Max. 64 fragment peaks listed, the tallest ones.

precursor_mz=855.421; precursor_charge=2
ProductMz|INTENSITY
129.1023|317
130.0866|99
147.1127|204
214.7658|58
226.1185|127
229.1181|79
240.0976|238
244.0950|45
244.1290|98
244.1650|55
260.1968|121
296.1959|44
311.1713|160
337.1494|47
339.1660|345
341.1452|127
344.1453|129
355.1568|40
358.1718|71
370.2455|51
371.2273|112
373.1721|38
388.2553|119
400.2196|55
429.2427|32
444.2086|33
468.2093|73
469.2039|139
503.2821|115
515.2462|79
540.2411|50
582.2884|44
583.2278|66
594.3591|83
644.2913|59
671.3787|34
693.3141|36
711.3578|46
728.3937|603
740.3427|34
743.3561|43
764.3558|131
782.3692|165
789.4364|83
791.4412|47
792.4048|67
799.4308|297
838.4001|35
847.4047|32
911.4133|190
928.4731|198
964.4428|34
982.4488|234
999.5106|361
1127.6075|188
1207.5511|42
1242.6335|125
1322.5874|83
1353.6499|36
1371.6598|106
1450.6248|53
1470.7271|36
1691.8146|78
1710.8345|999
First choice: (-17.03)-QQVEDKAEAPQDQIK
Assignment confidence: confident
Other contenders: none found
Calculated monoisotopic mass: 1708.8268 Da; Backbone bonds with an ion: 12 of 14; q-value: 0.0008; Species: Mus musculus; Observed mass: 1708.827 Da; Order not shown by the fragments: Q1-Q2, P10-Q11
Ion assignments:
ion	m/z
y1-H2O	129.10
y1-NH3	130.09
y1	147.11
int PQ	226.12
int VE	229.12
b2	240.10
int QD	244.10
int DK	244.13
y2	260.20
a3	311.17
b3	339.17
int PQD	341.15
int VED	344.15
y3-H2O	370.25
y3-NH3	371.23
int EDK	373.17
y3	388.26
y7++	400.22
int EDKA	444.21
b4	468.21
int PQDQ	469.20
y4	503.28
int PQDQI	582.29
b6-H2O	693.31
y6	728.39
b7-H2O	764.36
b7	782.37
y7	799.43
b8	911.41
y8	928.47
b9-H2O	964.44
b9	982.45
y9	999.51
y10	1127.61
b11	1207.55
y11	1242.63
b12	1322.59

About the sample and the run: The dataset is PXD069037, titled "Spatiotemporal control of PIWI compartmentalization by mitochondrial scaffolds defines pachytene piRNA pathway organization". Sample source (organism): Mus musculus. Sample conditions: material: testis; genotype: wild type; time: adult; extract: immunoprecipitate. Proteolysis: trypsin. The mass spectrometer was Q Exactive. The software merged each recognised isotope cluster into one peak at charge 1.